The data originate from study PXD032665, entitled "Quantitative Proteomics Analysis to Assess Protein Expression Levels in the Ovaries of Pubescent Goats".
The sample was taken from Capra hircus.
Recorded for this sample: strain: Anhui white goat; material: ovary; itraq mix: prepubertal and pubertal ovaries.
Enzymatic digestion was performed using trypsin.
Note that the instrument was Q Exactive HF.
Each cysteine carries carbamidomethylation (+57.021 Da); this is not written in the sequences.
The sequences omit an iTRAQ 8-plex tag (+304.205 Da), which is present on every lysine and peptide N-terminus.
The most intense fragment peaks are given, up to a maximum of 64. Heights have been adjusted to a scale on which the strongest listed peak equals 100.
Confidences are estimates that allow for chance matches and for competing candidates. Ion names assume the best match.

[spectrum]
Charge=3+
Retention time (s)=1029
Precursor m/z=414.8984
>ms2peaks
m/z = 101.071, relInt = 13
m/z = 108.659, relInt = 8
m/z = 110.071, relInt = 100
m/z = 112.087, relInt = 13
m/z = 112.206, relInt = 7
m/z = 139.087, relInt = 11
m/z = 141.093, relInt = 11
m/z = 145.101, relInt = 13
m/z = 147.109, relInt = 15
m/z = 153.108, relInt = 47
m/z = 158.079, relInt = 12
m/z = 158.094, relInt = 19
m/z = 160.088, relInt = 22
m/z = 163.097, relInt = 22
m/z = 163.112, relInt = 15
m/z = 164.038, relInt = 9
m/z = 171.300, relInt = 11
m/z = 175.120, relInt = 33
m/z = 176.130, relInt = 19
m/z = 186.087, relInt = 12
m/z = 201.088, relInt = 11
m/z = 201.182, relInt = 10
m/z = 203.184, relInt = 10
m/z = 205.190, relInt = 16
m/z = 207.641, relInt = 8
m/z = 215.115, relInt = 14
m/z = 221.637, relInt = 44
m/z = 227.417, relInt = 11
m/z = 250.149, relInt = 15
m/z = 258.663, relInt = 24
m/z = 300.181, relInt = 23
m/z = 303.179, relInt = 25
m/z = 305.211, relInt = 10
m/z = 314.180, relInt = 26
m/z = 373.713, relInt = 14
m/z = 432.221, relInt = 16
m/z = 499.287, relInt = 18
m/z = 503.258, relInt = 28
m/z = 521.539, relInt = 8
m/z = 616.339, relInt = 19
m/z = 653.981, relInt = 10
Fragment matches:
101.071,immonium Q
110.071,immonium H
112.087,immonium R-NH3
158.094,y1-NH3
175.120,y1
186.087,internal GQ
201.088,internal AE
215.115,y2-NH3
221.637,b1(2+)
250.149,b2(2+)
303.179,y3
305.211,intact tag
314.180,b3(2+)
432.221,y4
499.287,b2
503.258,y5
616.339,y6
Assignment: HGQLAEAGR (confidence 0.99)
Modifications: only the fixed ones
Elemental formula: C45[13C]7H87N18[15N]O16
Calculated monoisotopic mass: 1241.6783 Da
Mass error: -4.0 ppm
Share of listed intensity explained: 54%
Bonds covered: 7 of 8
Source protein: HECT-type E3 ubiquitin transferase (HERC1, A0A452EEP7)
Protein positions: 4002-4010
Taxon: Capra hircus
Precursor neutral mass: 1241.673 Da